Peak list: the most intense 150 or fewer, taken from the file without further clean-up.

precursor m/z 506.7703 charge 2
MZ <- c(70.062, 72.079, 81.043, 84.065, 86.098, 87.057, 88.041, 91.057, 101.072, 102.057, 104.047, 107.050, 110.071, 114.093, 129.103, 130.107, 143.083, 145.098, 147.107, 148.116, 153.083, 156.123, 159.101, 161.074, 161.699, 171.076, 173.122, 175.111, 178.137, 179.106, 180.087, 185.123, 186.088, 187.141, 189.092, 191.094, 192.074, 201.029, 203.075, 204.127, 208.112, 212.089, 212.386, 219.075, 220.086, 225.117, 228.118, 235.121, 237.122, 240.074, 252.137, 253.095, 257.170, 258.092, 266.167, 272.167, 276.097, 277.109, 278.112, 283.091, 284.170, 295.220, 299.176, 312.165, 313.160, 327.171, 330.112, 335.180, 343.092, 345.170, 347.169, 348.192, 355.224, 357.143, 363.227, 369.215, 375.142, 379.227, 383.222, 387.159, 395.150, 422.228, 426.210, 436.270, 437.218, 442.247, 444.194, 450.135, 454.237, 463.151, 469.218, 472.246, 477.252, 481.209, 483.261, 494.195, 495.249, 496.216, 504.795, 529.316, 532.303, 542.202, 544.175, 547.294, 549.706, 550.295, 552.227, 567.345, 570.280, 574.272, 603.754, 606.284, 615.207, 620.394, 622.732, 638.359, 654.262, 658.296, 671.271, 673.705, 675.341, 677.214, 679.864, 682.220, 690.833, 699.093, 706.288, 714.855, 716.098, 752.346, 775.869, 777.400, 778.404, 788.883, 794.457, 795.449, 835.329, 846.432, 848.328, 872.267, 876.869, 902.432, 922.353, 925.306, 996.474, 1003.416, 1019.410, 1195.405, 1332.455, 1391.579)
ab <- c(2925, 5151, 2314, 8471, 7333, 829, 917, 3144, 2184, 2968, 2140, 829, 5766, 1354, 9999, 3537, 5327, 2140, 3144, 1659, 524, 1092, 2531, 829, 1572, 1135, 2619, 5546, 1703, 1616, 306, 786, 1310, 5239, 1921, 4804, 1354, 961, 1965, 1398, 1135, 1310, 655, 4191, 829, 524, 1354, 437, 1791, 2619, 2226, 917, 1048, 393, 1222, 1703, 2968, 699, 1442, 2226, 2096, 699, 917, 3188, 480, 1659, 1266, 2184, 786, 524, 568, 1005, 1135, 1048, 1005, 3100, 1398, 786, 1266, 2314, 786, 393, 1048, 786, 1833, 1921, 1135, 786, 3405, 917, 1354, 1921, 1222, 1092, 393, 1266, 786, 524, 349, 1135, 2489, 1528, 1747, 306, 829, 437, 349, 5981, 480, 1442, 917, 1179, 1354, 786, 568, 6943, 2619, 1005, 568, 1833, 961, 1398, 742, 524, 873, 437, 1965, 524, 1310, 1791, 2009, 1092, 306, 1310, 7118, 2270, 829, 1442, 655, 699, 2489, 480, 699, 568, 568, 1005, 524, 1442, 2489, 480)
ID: SMGVAIAAHR
Match probability: 99%
Close rivals: none found
Elemental formula: C42H73N15O12S
Calculated mass: 1011.5284 Da
Precursor mass error: -2.3 ppm
Share of listed intensity explained: 28%
Bond coverage: 8 of 9
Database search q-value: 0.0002
Species: Apis mellifera
Precursor neutral mass: 1011.526 Da
Termini: one end was not made by the enzyme
Ion assignments: 72.079 [imm(V)] | 86.098 [imm(L/I)] | 110.071 [imm(H)] | 175.111 [y_1+] | 219.075 [b_2+] | 258.092 [b_3-H2O+] | 276.097 [b_3+] | 284.170 [y_5++] | 312.165 [y_2+] | 355.224 [internal VAIA] | 357.143 [b_4-H2O+] | 369.215 [y_7++] | 383.222 [y_3+] | 437.218 [y_4-NH3+] | 454.237 [y_4+] | 550.295 [y_5-NH3+] | 567.345 [y_5+] | 638.359 [y_6+] | 777.400 [y_8-NH3+] | 778.404 [y_8-NH3+ isotope] | 794.457 [y_8+] | 795.449 [y_8+ isotope]

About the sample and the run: The biological material was derived from Apis mellifera. Semen from mature males pooled, sperm pelleted by repeated centrifugation in Hayes solution; trypsin digestion; MudPIT: strong cation exchange then C18 reverse-phase HPLC on Agilent QTOF; 2D PAGE spots on C18 with Agilent ion trap. Sample details: material: sperm; time: adult male, 2-3 weeks after emergence; method: MudPIT, strong cation exchange then C18, Agilent QTOF. Protease for the digest: trypsin.